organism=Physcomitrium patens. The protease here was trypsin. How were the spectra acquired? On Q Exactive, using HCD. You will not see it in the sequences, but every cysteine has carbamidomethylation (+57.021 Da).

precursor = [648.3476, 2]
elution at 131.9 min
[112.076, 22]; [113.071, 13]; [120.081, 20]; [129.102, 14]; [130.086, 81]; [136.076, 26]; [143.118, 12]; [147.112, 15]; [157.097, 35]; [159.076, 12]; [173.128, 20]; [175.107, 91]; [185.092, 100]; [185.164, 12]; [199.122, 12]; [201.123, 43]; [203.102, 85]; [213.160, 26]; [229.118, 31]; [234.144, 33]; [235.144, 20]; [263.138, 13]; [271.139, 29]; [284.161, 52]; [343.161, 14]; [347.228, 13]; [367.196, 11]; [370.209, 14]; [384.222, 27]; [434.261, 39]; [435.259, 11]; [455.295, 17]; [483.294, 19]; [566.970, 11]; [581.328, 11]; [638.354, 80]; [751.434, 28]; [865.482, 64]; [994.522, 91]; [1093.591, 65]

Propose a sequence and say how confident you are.
TTVENLGFSLSK
Confidence: very high

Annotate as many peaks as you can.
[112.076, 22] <n/a>; [113.071, 13] <n/a>; [120.081, 20] <immonium F>; [129.102, 14] <y1-H2O>; [130.086, 81] <y1-NH3>; [136.076, 26] <n/a>; [143.118, 12] <n/a>; [147.112, 15] <y1>; [157.097, 35] <n/a>; [159.076, 12] <n/a>; [173.128, 20] <int(TV-CO)>; [175.107, 91] <a2>; [185.092, 100] <b2-H2O>; [185.164, 12] <n/a>; [199.122, 12] <n/a>; [201.123, 43] <int(TV)>; [203.102, 85] <b2>; [213.160, 26] <n/a>; [229.118, 31] <int(VE)>; [234.144, 33] <y2>; [235.144, 20] <n/a>; [263.138, 13] <n/a>; [271.139, 29] <n/a>; [284.161, 52] <b3-H2O>; [343.161, 14] <int(VEN)>; [347.228, 13] <y3>; [367.196, 11] <n/a>; [370.209, 14] <n/a>; [384.222, 27] <n/a>; [434.261, 39] <y4>; [435.259, 11] <n/a>; [455.295, 17] <n/a>; [483.294, 19] <n/a>; [566.970, 11] <n/a>; [581.328, 11] <y5>; [638.354, 80] <y6>; [751.434, 28] <y7>; [865.482, 64] <y8>; [994.522, 91] <y9>; [1093.591, 65] <y10>

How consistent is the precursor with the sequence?
Since the calculated m/z is 648.3457, the error works out to +2.9 ppm.

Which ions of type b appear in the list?
b2.